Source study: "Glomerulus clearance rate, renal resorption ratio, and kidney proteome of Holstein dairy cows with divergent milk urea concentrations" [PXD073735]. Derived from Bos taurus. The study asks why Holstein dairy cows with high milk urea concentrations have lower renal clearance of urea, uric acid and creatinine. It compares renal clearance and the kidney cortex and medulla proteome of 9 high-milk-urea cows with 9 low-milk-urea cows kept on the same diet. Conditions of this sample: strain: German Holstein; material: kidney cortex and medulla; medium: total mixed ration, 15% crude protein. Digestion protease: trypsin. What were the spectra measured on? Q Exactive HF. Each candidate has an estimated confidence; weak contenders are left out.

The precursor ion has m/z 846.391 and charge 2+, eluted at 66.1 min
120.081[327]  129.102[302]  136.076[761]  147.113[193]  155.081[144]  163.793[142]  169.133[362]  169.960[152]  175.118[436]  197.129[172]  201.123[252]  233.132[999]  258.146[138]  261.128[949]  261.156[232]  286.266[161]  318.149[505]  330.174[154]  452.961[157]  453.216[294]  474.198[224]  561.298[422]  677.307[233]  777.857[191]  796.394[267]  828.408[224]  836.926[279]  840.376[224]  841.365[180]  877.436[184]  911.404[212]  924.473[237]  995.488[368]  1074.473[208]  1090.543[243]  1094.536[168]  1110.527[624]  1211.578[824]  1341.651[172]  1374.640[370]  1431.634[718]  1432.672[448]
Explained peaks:
Imm-F: 120.081
Imm-Y: 136.076
y1: 175.118
b2-CH4SO: 197.129
a2: 233.132
b2: 261.128
b3: 318.149
y6: 796.394
y7: 924.473
y8: 995.488
y9: 1110.527
y10: 1211.578
y11: 1374.640
y12: 1431.634
Candidate: M(+15.99)LGYTDAQFTELMR, probability 99%
Modified residues: oxidation on M1; Theoretical neutral mass: 1690.7695 Da; Bond coverage: 8 of 13; Order taken from the database: M1-L2, F9-M13